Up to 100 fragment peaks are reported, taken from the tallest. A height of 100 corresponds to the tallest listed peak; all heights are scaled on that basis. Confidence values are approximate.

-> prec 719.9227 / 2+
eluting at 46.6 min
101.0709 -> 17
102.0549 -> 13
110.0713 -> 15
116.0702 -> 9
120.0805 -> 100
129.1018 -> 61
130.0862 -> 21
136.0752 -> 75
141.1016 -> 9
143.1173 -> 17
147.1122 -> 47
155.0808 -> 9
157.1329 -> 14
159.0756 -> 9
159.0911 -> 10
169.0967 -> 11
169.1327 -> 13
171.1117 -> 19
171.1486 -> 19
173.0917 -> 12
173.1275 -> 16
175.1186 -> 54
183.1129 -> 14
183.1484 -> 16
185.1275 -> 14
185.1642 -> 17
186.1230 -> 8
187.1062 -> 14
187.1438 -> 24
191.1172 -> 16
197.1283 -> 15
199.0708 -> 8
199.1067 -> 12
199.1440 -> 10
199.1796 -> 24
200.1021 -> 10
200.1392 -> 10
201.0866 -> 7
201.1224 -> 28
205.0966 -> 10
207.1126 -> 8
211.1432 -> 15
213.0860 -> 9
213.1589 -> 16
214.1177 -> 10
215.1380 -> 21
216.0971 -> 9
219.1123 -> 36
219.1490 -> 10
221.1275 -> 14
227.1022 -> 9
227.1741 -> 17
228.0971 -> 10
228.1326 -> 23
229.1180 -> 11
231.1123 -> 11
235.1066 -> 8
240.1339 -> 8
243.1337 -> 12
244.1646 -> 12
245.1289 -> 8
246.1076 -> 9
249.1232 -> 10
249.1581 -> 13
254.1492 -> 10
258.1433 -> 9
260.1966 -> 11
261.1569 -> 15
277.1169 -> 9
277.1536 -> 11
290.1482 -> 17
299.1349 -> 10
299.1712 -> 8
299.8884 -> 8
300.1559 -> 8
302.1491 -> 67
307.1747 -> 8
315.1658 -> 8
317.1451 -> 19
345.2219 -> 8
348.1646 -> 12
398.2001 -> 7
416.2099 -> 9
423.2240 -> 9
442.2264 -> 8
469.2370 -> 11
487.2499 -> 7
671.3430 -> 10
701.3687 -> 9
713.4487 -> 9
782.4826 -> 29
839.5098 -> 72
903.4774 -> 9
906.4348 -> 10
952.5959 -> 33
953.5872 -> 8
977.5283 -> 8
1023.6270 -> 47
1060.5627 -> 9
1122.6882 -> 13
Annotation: 101.07 = imm Q, 175.12 = y1, 228.10 = b3-H2O, 246.11 = b3, 299.13 = b4-H2O, 317.15 = b4, 345.22 = y3, 398.20 = b5-H2O, 416.21 = b5, 469.24 = b6-H2O, 487.25 = b6, 782.48 = y7, 839.51 = y8, 952.60 = y9, 1023.63 = y10, 1122.69 = y11
Candidate sequences:
1. TSGAVAIGPVLQGLR (0.99)
Modified residues: none
Mass error: +0.3 ppm
Intensity explained: 21%

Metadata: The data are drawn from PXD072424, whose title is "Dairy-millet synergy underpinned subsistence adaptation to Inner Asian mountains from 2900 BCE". The sample: organism: Homo sapiens; material: dental calculus; extract: EDTA demineralization, FASP tryptic digest. Protein digestion was performed with trypsin. MS used: Q Exactive HF.